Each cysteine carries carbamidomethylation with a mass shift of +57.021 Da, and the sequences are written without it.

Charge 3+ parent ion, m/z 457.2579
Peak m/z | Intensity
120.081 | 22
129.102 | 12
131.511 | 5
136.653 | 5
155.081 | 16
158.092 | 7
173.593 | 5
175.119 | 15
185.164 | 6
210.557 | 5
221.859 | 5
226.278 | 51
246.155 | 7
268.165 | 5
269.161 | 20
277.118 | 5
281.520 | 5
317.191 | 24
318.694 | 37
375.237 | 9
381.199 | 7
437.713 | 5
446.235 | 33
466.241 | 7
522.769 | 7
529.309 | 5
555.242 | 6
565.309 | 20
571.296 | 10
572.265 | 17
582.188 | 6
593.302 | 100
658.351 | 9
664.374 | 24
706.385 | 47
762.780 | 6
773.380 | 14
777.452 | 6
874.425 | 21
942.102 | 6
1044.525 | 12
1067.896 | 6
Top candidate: HKAEVVIFEAAR, near certain
Molecular formula: C62H100N18O17 | Theoretical neutral mass: 1368.7514 Da | Mass error: +0.4 ppm | Bond coverage: 8 of 11 | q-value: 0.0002 | Protein: Coatomer subunit gamma (CHLRE_06g310750v5, A0A2K3DRN1) | Taxon: Chlamydomonas reinhardtii | Observed mass: 1368.752 Da
Peak assignments:
m/z 120.081: Imm-F
m/z 158.092: y1-17
m/z 175.119: y1
m/z 246.155: y2
m/z 277.118: int FE
m/z 317.191: y3
m/z 446.235: y4
m/z 466.241: b4
m/z 565.309: b5
m/z 593.302: y5
m/z 664.374: b6
m/z 706.385: y6
m/z 777.452: b7

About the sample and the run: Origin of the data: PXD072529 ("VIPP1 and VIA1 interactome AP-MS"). The study covers Synechocystis sp. PCC 6803 and Chlamydomonas reinhardtii. Sample conditions: extract: co-immunoprecipitation eluate, in-gel trypsin digest. Digestion: trypsin. Ions fragmented via HCD.